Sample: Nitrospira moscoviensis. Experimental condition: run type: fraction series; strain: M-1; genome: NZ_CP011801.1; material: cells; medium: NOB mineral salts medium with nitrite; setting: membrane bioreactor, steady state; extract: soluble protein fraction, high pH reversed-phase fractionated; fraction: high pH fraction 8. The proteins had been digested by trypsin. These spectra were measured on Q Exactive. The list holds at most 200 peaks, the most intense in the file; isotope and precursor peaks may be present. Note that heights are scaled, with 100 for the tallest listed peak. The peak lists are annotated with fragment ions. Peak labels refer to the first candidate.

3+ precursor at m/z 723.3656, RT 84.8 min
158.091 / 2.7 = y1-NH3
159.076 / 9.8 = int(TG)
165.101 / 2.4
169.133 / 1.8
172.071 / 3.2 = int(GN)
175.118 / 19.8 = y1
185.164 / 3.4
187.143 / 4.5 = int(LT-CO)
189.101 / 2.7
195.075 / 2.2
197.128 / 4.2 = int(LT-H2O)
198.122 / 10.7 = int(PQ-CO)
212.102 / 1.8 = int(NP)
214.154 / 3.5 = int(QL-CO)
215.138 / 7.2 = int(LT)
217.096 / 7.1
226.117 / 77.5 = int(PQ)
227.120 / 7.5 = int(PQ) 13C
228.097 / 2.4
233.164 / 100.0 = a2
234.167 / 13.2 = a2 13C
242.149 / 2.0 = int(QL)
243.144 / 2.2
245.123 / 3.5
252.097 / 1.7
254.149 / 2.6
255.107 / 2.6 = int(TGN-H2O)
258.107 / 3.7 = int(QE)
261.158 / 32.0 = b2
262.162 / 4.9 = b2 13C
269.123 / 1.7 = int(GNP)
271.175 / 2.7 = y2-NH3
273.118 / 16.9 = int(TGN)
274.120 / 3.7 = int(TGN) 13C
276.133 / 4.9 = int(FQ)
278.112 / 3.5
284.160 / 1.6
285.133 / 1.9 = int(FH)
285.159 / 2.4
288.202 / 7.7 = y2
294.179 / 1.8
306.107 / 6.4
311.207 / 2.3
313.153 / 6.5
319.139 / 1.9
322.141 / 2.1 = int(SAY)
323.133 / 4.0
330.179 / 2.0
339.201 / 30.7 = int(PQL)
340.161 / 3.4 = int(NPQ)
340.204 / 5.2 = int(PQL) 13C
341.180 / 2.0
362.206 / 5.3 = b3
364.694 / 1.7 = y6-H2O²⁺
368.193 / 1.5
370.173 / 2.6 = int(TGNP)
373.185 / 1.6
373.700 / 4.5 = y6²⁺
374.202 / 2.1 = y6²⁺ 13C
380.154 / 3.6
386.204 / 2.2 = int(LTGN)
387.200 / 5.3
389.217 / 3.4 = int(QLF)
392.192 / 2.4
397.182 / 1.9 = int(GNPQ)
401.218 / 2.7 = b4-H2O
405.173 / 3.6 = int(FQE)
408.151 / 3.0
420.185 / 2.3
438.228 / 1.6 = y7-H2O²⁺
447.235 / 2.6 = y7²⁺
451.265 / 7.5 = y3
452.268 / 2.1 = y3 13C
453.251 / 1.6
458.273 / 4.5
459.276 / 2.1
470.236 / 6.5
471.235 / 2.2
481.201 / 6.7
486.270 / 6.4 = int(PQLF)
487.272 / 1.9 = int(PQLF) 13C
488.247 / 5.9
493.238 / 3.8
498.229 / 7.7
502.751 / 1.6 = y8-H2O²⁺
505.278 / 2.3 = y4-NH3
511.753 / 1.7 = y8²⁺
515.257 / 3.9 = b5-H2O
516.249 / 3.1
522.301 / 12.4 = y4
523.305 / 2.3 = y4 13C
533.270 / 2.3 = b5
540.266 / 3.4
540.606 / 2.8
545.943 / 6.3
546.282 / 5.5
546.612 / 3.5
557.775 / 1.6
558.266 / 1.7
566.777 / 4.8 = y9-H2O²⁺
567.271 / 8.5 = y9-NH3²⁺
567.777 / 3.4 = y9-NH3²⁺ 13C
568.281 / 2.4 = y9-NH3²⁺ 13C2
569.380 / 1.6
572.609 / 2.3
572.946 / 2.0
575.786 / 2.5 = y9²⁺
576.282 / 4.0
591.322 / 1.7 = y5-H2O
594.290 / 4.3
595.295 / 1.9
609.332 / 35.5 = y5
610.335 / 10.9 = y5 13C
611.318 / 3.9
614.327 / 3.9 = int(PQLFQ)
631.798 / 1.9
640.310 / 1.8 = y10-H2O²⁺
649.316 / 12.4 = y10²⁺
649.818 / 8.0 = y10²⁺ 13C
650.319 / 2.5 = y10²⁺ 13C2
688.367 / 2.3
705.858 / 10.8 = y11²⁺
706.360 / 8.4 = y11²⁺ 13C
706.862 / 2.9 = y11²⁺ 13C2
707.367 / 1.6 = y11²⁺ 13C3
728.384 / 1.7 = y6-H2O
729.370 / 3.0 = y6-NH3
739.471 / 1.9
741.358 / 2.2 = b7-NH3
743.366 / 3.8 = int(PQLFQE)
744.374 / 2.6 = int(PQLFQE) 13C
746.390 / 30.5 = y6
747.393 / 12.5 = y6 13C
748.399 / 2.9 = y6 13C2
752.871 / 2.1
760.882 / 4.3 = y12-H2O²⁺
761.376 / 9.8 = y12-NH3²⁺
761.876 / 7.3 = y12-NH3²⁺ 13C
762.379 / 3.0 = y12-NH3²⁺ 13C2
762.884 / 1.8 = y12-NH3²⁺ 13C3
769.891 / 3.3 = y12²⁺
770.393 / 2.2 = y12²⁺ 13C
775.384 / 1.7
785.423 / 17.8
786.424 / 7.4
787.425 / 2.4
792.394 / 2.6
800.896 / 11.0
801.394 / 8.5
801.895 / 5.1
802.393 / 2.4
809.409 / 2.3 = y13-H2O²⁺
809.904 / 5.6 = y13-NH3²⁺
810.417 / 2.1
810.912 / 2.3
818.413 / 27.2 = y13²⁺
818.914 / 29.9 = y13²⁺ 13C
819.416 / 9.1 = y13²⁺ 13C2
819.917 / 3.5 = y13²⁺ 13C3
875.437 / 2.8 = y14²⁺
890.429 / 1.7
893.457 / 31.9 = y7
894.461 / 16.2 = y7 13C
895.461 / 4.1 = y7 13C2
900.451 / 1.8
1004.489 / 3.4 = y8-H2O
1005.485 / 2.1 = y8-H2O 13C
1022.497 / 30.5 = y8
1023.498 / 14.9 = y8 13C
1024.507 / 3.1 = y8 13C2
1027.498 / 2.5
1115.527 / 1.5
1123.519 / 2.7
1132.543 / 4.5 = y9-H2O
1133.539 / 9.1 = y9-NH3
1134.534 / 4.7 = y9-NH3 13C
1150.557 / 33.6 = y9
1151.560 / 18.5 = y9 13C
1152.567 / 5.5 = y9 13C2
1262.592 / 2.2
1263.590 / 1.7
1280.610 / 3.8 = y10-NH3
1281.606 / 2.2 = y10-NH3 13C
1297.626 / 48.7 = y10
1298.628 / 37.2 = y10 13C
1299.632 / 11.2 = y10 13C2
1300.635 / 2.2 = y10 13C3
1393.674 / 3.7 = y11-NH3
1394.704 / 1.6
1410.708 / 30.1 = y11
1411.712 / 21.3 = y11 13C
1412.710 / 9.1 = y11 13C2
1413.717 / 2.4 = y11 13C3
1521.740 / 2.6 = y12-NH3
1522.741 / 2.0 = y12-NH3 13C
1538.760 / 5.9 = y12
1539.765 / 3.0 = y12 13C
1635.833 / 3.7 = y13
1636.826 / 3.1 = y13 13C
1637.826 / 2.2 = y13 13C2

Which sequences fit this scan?
FLTGNPQLFQEFHSAYLR
Conf.: 99%

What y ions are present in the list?
y1, y2, y3, y4, y5, y6, y7, y8, y9, y10, y11, y12, y13 and y14.